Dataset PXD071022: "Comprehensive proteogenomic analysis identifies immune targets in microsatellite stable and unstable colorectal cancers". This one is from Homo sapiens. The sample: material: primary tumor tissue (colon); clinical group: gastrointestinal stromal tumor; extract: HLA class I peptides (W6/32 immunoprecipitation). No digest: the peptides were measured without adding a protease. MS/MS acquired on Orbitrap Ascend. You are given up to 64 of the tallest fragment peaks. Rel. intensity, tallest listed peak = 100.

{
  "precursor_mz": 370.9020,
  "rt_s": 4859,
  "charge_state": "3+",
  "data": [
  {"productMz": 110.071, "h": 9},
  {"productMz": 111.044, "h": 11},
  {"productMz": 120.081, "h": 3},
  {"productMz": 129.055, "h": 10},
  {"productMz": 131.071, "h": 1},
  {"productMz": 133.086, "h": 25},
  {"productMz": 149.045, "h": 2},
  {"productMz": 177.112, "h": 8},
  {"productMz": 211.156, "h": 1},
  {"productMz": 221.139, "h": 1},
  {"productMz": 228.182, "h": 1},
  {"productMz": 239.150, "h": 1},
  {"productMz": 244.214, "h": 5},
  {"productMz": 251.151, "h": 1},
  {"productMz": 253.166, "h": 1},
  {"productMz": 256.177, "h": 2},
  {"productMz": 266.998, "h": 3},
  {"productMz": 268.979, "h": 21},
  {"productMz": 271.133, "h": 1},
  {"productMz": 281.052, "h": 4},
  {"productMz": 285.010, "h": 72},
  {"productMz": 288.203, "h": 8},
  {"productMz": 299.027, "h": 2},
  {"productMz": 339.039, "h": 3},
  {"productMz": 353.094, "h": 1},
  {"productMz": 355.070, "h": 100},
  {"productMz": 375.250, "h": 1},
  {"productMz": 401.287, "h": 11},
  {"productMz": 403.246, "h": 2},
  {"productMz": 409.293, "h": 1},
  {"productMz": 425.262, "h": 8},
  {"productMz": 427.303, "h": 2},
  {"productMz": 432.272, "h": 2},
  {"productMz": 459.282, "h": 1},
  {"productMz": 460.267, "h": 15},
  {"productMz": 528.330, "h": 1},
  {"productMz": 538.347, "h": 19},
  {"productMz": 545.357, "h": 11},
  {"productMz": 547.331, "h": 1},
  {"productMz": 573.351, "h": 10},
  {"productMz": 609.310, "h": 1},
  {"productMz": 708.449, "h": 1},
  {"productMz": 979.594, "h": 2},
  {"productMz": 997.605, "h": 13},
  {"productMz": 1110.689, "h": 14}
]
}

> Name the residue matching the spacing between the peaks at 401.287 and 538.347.
For a gap of 137.060, the match is histidine (H), with residue mass 137.059.

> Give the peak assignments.
288.203 → y2
401.287 → y3
538.347 → y4
708.449 → y6
256.177 → b2
403.246 → b3
460.267 → b4
573.351 → b5
979.594 → b8
239.150 → b2-NH3
120.081 → b2-NH3^2
228.182 → a2
375.250 → a3
432.272 → a4
545.357 → a5
1110.689 → precursor
110.071 → Imm-H

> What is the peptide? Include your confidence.
RVFGLHLRL (confidence 0.99)